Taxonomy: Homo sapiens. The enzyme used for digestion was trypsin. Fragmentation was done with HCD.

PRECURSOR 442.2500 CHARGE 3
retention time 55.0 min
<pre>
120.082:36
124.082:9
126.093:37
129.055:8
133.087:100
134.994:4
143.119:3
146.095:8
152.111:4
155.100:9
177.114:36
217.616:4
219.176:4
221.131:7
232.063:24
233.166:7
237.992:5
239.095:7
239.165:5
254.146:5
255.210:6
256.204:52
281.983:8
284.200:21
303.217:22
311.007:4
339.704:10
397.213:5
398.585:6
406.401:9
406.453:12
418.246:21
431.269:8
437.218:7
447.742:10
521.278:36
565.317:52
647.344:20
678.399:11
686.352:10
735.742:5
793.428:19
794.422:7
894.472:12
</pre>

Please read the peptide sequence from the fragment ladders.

A precursor at m/z 442.2500 with charge 3+ means a neutral mass of 1323.728 Da.

From a start of water plus a proton (19.018), the y ions read from the C-terminal end:
y2 303.217: +284.199 = a gap that may be K + R (this step gives no order)
y3 418.246: +115.029 = D
y4 565.317: +147.071 = F
y5 678.399: +113.082 = L/I
y6 793.428: +115.029 = D
y7 894.472: +101.044 = T
Taking the last y ion from MH+ leaves 430.26 = residues left unassigned

b series, reading in from the N-terminus, initial value a proton (1.007):
b ion 284.200: +283.193 = residues left unassigned
b ion 431.269: +147.069 = F
b ion 647.344: +216.075 = a gap that may be D + T, or E + S (this step gives no order)

Putting the steps together: (283.193 Da)FTDLFD(284.199 Da). This is not a full sequence. L = Leu or Ile.

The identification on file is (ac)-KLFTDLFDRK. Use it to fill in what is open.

283.193 = (ac)-KL (calculated 283.190)
284.199 = RK (calculated 284.196)
The peptide's calculated mass is 1323.719 Da.

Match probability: 98%
Interpreted peaks: 565.317 = y4, 256.204 = a2, 120.082 = immonium F, 521.278 = y8++, 303.217 = y2, 418.246 = y3, 284.200 = b2, 647.344 = b5, 793.428 = y6, 894.472 = y7, 678.399 = y5, 447.742 = y7++, 339.704 = y5++, 431.269 = b3, 397.213 = y6++, 152.111 = y2++, 143.119 = a1